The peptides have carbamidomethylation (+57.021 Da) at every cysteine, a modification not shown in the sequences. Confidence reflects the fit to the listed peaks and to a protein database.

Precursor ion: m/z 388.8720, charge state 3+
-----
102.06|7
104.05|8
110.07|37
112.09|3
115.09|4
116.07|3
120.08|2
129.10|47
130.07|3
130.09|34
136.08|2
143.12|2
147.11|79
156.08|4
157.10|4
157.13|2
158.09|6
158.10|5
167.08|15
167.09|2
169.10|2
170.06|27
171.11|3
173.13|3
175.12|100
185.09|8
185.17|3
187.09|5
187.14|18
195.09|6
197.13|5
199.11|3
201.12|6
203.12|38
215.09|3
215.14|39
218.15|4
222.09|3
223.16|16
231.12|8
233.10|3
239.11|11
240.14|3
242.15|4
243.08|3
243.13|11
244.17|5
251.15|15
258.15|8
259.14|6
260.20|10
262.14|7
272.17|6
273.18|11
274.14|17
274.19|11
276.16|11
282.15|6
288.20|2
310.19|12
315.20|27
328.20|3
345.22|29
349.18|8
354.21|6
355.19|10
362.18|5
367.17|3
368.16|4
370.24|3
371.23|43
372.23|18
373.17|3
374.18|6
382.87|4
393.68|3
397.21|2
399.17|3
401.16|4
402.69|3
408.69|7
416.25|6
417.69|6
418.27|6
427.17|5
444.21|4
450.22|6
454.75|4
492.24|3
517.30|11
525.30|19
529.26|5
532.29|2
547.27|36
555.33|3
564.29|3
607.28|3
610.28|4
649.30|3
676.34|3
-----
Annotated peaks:
  102.06 E immonium
  110.07 H immonium
  129.10 y(1)-H2O
  130.09 y(1)-NH3
  147.11 y(1)
  201.12 y(4)-NH3^2
  239.11 b(2)
  260.20 y(2)
  355.19 y(9)^3
  368.16 b(3)
  374.18 b(6)^2
  382.87 parent-H2O^3
  408.69 b(7)-H2O^2
  417.69 b(7)^2
  418.27 y(4)
  444.21 b(8)-H2O^2
  454.75 y(8)-H2O^2
  532.29 y(9)^2
  555.33 y(5)
  610.28 b(5)
Hits:
  THELEHSAIK | 0.99
PTMs: none
Elemental formula: C50H81N15O17
Share of listed intensity explained: 27%
Backbone bonds with an ion: 8 of 9
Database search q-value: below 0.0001
From protein: Phosphorylase b kinase regulatory subunit beta (PHKB, Q93100)
Protein positions: 111-120
Organism: Homo sapiens

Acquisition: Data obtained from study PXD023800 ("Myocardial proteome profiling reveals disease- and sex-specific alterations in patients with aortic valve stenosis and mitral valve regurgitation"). This one is from Homo sapiens. Experimental condition: run type: pooled QC; method: Q Exactive HF-X, label-free data-dependent acquisition, unfractionated. Proteins were subjected to digestion with trypsin. Tandem mass spectra were obtained by HCD.